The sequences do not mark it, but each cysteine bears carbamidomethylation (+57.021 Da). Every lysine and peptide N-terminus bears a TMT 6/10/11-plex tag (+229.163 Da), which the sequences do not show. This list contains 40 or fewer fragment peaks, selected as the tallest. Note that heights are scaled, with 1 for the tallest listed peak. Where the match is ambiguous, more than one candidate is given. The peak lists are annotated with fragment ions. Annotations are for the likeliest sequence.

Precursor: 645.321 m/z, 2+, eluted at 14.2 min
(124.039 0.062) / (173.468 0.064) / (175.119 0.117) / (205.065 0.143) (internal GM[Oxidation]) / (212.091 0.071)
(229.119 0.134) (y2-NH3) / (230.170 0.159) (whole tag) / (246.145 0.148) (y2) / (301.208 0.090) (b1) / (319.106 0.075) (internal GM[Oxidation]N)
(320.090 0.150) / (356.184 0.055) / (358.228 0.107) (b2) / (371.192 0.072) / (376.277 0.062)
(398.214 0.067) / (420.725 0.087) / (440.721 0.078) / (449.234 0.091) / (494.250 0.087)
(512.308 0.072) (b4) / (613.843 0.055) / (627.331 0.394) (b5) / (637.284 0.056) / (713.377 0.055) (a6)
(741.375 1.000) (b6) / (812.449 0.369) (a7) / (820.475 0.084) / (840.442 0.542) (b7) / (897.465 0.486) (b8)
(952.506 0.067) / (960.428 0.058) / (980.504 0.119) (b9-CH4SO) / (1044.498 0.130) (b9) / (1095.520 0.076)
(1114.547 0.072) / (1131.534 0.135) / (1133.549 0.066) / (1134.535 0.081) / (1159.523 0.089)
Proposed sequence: AGPGDNVGM[Oxidation]NI 0.99
PTMs: oxidation on M9
Calculated mass: 1288.6284 Da
Cleavages seen: 8 of 10
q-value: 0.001
Precursor neutral mass: 1288.627 Da

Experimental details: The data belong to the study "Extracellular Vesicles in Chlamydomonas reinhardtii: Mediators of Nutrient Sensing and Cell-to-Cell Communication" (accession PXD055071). This sample is of Chlamydomonas reinhardtii origin. Experimental condition: material: extracellular vesicles from culture medium. Proteins were digested with trypsin. Measured on Orbitrap Fusion (HCD).